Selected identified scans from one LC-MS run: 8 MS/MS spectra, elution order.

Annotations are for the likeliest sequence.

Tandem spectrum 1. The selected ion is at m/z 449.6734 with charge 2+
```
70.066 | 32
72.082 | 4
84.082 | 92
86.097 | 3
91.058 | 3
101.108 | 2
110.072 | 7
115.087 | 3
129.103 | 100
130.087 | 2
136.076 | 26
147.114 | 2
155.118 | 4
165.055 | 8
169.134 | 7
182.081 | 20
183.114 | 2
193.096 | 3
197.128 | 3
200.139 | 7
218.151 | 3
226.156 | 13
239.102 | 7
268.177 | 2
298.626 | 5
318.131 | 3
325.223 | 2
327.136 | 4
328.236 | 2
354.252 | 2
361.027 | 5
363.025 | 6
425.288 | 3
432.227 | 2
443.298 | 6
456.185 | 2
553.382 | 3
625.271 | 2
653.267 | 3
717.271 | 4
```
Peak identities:
y_1 182.08
y_2 239.10
b_5 456.19
b_8 717.27
b_8-CH4SO 653.27
immonium H 110.07
immonium Y 136.08
Likeliest peptide: SSHGSM(+15.99)GGY (fairly high, 90%)
Calculated mass: 897.3287 Da
Protein's organism: Homo sapiens

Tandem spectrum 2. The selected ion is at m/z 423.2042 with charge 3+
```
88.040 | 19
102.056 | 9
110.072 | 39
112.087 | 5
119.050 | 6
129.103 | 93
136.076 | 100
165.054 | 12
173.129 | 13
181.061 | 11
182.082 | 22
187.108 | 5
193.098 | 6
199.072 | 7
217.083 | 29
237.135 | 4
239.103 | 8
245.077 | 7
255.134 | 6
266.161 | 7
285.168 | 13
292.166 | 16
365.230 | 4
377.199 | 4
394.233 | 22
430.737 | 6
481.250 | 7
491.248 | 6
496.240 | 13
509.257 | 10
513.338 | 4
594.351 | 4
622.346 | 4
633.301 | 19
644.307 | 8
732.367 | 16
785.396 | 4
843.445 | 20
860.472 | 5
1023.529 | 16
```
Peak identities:
y_1 182.08
y_2 239.10
y_4 496.24
y_5 633.30
y_6 732.37
y_7 860.47
y_7 2+ 430.74
y_8 1023.53
b_2 245.08
y_7-NH3 843.45
a_1 88.04
a_2 217.08
internal VH 237.14
internal HK 266.16
internal YK 292.17
internal KVH 365.23
immonium E 102.06
immonium H 110.07
immonium Y 136.08
Likeliest peptide: DEYKVHKEGY (high, 99%)
Calculated mass: 1266.5881 Da
Protein's organism: Homo sapiens

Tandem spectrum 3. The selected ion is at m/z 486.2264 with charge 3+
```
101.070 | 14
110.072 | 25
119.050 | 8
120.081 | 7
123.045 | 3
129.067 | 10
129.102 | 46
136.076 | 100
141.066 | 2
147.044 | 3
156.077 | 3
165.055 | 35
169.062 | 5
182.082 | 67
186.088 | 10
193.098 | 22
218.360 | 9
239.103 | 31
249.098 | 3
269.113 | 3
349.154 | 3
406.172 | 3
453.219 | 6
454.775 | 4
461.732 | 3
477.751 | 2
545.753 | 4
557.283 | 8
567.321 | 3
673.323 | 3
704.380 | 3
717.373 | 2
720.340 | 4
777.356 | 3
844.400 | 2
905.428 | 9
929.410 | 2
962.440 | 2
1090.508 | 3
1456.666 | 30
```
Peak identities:
y_1 182.08
y_2 239.10
b_4 557.28
b_5 720.34
b_6 777.36
b_7 905.43
b_7 2+ 453.22
b_9 1090.51
b_9 2+ 545.75
y_4-H2O 406.17
p 1456.67
internal GQ 186.09
immonium Q 101.07
immonium H 110.07
immonium Y 136.08
Likeliest peptide: KYQHYGQQGQGY (high, 99%)
Calculated mass: 1455.6531 Da
Protein's organism: Homo sapiens

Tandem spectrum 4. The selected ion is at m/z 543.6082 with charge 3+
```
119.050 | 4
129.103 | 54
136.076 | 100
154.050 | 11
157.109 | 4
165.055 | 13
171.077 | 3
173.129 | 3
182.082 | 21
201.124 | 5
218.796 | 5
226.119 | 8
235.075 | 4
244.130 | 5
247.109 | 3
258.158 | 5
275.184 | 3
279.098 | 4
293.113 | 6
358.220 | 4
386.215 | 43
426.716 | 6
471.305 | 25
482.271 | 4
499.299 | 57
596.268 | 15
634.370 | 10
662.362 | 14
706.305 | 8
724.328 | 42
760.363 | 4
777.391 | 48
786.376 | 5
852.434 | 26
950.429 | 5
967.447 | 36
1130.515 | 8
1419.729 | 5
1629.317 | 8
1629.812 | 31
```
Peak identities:
y_1 182.08
y_4 596.27
y_5 724.33
y_6 2+ 426.72
y_7 967.45
y_8 1130.52
b_2 258.16
b_3 386.22
b_4 499.30
b_5 662.36
b_6 777.39
y_2-H2O 293.11
y_7-NH3 950.43
b_4-NH3 482.27
b_6-NH3 760.36
a_3 358.22
a_4 471.31
a_5 634.37
internal DK 244.13
internal YD 279.10
immonium Y 136.08
Likeliest peptide: RTQLYDKQREEY (high, 99%)
Calculated mass: 1627.7954 Da
Protein's organism: Homo sapiens

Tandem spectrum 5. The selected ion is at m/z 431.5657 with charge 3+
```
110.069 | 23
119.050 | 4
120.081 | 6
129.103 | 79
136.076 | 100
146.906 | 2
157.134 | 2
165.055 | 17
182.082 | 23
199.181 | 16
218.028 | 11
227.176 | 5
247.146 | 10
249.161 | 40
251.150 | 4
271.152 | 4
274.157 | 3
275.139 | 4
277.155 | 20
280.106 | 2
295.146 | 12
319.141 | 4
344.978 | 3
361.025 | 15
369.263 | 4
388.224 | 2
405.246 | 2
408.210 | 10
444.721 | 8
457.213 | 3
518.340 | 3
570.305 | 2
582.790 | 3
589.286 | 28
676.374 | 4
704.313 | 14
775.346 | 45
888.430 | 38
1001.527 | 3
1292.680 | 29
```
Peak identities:
y_1 182.08
y_2 319.14
y_4 589.29
y_4 2+ 295.15
y_5 704.31
y_6 775.35
y_7 888.43
y_7 2+ 444.72
y_8 1001.53
y_9 2+ 582.79
b_3 405.25
b_4 518.34
b_2-H2O 274.16
b_2-NH3 275.14
b_3-NH3 388.22
p 1292.68
internal LL-CO 199.18
internal LL 227.18
internal YL-CO 249.16
internal NR 271.15
internal YL 277.16
internal NRH 408.21
internal ADNR 457.21
immonium H 110.07
immonium Y 136.08
Likeliest peptide: KYLLADNRHY (high, 99%)
Calculated mass: 1291.6673 Da

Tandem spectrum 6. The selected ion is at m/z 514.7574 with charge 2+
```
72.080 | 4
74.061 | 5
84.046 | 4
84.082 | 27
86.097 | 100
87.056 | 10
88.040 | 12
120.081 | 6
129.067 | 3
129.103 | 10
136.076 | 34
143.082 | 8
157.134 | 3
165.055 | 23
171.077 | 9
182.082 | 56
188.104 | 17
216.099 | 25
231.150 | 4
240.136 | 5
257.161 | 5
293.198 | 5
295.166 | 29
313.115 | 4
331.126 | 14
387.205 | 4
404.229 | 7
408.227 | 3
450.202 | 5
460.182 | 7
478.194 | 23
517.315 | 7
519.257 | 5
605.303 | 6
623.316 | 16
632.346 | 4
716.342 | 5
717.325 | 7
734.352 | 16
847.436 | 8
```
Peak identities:
y_1 182.08
y_2 295.17
b_2 216.10
b_3 331.13
b_4 478.19
b_6 734.35
b_7 847.44
b_3-H2O 313.12
b_4-H2O 460.18
b_6-H2O 716.34
b_6-NH3 717.33
a_1 87.06
a_2 188.10
a_4 450.20
internal KQ 257.16
internal FKQ 404.23
internal FKQL 517.32
internal DFKQ 519.26
immonium T 74.06
immonium Q-NH3 84.05
immonium K-NH3 84.08
immonium L/I 86.10
immonium D 88.04
immonium F 120.08
immonium Y 136.08
Likeliest peptide: NTDFKQLY (fairly high, 90%)
Calculated mass: 1027.4975 Da

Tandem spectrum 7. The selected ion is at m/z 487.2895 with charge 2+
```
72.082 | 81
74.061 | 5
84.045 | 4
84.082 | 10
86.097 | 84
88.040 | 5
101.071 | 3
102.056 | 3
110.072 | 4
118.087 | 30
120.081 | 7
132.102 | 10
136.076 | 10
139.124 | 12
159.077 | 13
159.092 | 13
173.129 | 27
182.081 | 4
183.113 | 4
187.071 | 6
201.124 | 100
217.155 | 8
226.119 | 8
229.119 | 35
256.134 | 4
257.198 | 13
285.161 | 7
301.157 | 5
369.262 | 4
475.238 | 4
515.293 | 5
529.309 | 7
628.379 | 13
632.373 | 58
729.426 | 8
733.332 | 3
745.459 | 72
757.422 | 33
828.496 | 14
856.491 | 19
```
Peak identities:
y_1 118.09
y_2 217.16
y_6 632.37
y_7 745.46
b_2 229.12
b_7 757.42
b_8 856.49
a_1 88.04
a_2 201.12
a_7 729.43
a_8 828.50
immonium V 72.08
immonium T 74.06
immonium L/I 86.10
Likeliest peptide: DLISRTAVV (high, 99%)
Calculated mass: 972.5604 Da
Protein's organism: Homo sapiens

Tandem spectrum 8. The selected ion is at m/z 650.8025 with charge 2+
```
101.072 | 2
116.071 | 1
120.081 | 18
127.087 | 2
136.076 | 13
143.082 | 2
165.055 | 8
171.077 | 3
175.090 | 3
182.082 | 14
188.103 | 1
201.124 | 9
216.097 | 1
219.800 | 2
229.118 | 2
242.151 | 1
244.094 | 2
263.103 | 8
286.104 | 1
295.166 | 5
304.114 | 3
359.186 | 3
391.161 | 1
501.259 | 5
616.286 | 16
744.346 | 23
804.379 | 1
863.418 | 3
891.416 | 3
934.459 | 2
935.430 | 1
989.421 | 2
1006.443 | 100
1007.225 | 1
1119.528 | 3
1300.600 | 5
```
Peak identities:
y_1 182.08
y_2 295.17
b_3 359.19
b_5 501.26
b_6 616.29
b_7 744.35
b_8 891.42
b_9 1006.44
b_10 1119.53
b_9-NH3 989.42
a_2 175.09
a_8 863.42
p 1300.60
internal AA 143.08
internal DI-CO 201.12
internal DQ-CO 216.10
internal DI 229.12
internal DQ 244.09
internal FD 263.10
internal DQF 391.16
immonium Q 101.07
immonium F 120.08
immonium Y 136.08
Likeliest peptide: AMRAADQFDIY (high, 99%)
Calculated mass: 1299.5918 Da
Protein's organism: Homo sapiens

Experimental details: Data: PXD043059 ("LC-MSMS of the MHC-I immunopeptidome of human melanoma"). The sample derives from Homo sapiens. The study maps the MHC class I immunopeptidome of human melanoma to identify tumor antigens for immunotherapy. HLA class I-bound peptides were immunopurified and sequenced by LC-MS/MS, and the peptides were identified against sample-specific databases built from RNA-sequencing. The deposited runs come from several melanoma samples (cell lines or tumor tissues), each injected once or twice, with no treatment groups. Conditions of this sample: extract: MHC class I immunoprecipitated peptides. Protease: none. Tandem mass spectra were obtained on orbitrap.